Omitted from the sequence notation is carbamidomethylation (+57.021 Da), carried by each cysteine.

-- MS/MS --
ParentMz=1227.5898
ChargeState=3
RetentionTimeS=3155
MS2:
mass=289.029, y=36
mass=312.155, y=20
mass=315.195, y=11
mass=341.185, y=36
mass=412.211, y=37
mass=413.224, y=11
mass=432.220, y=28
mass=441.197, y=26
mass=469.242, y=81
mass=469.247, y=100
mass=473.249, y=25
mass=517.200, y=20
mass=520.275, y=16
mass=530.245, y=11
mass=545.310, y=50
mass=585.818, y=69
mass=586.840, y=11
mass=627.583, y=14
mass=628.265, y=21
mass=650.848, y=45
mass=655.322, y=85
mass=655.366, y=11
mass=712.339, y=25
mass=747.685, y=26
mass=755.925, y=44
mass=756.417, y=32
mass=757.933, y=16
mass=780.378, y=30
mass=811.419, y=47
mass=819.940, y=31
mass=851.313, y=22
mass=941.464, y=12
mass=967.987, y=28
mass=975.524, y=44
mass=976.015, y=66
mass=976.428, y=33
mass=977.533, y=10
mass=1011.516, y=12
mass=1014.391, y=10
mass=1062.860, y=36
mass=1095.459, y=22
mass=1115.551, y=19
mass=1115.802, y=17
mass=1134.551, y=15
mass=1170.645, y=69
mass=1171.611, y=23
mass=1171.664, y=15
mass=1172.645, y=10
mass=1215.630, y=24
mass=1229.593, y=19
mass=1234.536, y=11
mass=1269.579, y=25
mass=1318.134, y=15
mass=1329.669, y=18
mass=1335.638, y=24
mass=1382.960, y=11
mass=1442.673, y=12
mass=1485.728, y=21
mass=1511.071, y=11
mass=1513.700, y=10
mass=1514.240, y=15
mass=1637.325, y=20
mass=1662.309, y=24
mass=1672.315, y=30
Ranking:
1. [Acetyl]-AAGVAGWGVEAEEFEDAPDVEPLEPTLSNIIEQR, probable, 90%
Modifications: acetylation on the N-terminus | Elemental formula: C162H246N40O58 | Calculated monoisotopic mass: 3679.7530 Da | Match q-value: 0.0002 | From protein: ArsA/GET3 Anion-transporting ATPase-like domain-containing protein (ASNA1, A0A6P3E998) | Location: 2-35 | Taxon: Ovis aries | Order not shown by the fragments: A1-V4, E10-A11, F14-A17, P18-V20, E21-E24, P25-I30, E32-R34
Explained peaks:
internal PDV 312.16
b4 341.19
b5 412.21
y3 432.22
internal PDVE 441.20
b6 469.24
y4 545.31
y10++ 585.82
b7 655.32
b8 712.34
b9 811.42
y14++ 819.94
y17++ 975.52
y10 1170.65
b13 1269.58
y23++ 1335.64
y27++ 1513.70
y30-NH3++ 1662.31

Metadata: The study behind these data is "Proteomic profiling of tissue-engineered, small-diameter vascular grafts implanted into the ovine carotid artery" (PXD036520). organism=Ovis aries. The digestion used trypsin. The measurements were made on timsTOF Pro.